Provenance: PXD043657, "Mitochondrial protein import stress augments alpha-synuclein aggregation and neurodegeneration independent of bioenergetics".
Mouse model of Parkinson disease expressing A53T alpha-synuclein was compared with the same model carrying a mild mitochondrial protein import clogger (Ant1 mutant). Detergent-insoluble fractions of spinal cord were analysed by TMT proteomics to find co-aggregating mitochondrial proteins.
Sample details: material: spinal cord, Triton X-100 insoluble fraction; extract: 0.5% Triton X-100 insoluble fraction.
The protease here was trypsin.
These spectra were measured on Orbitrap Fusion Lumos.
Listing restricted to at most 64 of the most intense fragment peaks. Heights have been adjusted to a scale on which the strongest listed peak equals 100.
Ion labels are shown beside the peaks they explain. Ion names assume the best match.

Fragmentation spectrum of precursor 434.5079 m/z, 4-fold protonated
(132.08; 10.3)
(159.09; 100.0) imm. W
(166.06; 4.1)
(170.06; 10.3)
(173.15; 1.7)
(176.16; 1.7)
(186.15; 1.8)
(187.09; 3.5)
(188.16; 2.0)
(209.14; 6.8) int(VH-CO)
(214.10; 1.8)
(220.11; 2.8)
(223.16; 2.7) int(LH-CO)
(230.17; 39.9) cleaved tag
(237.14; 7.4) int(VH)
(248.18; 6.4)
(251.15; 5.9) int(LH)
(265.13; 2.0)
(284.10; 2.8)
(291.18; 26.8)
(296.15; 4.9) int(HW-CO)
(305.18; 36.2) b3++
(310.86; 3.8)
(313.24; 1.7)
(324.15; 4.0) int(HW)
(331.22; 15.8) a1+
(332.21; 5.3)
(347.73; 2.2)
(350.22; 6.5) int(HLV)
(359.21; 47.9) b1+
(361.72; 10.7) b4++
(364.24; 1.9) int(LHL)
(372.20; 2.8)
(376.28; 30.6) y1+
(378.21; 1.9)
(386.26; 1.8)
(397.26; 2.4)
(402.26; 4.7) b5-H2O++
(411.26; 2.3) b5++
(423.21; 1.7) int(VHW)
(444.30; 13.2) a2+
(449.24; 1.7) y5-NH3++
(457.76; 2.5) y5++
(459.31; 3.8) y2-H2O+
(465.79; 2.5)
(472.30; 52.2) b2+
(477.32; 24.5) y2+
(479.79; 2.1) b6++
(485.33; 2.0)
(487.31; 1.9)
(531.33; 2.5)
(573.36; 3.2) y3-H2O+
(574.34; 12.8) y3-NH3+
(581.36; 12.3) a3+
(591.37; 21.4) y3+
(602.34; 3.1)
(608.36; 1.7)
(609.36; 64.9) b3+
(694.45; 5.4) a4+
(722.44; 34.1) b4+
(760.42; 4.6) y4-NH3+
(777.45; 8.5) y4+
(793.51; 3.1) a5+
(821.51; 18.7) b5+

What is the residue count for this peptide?
Residue count: 10.

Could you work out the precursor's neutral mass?
1734.002 Da, found by subtracting 1.00728 from the m/z and multiplying the difference by 4.

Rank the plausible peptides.
(tmt)-ELHLVHWNTK(tmt) (0.99)

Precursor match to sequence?
The deviation from the calculated m/z of 434.5068 is +2.4 ppm.

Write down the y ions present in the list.
y1, y2, y3, y4 and y5.

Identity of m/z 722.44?
It is b4+ at m/z 722.44: the first 4 residues (ELHL), charge 1+.

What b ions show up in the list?
b1, b2, b3, b4, b5 and b6.